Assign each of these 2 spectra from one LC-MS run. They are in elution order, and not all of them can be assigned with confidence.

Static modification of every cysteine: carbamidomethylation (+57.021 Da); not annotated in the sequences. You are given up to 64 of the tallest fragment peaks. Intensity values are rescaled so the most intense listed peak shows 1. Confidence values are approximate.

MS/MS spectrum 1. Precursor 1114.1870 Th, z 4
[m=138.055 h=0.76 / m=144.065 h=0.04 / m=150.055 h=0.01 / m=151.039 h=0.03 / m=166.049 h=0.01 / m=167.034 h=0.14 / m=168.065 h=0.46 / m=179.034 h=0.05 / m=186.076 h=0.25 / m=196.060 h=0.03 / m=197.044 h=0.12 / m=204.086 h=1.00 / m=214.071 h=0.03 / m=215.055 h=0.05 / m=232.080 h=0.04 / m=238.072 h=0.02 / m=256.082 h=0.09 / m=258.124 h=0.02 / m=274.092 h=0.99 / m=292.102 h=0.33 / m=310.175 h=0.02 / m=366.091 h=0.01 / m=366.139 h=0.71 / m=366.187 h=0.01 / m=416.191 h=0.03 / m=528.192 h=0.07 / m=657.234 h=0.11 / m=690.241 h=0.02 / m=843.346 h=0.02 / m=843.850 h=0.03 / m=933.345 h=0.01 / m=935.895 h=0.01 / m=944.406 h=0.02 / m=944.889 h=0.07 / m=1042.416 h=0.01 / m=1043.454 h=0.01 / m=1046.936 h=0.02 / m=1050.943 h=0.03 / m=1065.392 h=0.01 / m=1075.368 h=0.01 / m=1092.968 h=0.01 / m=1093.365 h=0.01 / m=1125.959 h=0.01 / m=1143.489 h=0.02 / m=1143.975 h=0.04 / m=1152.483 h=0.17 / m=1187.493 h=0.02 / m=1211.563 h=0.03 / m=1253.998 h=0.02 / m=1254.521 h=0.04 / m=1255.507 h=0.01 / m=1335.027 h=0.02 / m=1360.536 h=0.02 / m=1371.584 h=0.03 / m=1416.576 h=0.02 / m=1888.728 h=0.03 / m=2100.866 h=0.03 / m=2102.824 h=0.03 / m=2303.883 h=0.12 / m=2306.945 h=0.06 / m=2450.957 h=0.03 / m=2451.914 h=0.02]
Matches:
  AWGTPCEMCPAVNTSEYK carrying about 2353 Da of N-glycan of unsettled composition [90%]
Peak annotations: 138.055 [oxonium HexNAc fragment]; 144.065 [oxonium HexNAc fragment]; 168.065 [oxonium HexNAc-2H2O]; 186.076 [oxonium HexNAc-H2O]; 204.086 [oxonium HexNAc]; 258.124 [b2]; 310.175 [y2]; 366.139 [oxonium HexHexNAc]; 416.191 [b4]; 528.192 [oxonium Hex2HexNAc]; 843.346 [y14^2+]; 843.850 [y14^2+ isotope]; 933.345 [b8]; 1050.943 [Y0^2+]; 1075.368 [b9-H2O]; 1152.483 [Y1^2+]; 1335.027 [Y3^2+]; 1360.536 [b12]; 2100.866 [Y0]

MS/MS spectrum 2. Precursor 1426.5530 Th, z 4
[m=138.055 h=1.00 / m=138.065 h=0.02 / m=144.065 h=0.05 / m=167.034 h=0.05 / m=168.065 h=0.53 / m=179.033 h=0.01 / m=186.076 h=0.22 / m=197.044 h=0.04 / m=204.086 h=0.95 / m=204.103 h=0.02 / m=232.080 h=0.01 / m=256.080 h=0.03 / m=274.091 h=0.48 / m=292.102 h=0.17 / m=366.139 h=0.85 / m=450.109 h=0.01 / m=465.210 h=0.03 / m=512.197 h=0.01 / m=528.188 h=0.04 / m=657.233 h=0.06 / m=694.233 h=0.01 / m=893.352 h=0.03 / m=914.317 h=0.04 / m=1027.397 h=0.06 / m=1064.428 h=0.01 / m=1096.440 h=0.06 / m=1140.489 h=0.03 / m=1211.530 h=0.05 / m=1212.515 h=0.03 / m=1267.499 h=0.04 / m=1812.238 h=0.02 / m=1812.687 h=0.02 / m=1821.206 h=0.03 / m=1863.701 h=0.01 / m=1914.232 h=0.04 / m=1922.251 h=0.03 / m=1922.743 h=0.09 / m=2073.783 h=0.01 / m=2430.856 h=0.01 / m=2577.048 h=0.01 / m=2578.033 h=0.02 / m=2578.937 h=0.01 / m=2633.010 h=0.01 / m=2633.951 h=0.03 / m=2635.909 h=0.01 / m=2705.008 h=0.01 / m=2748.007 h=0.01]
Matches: unknown

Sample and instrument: Source organism: Homo sapiens. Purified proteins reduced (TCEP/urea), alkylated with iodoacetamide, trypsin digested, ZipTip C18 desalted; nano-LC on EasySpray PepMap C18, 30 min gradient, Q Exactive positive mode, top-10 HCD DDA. Experimental condition: strain: HEK293T; material: recombinant protein purified from conditioned medium; genotype: POGLUT2 and POGLUT3 double knockout; protein: FBN1 C-terminal fragment. Digested with trypsin. Note that the data were acquired on Q Exactive with HCD fragmentation.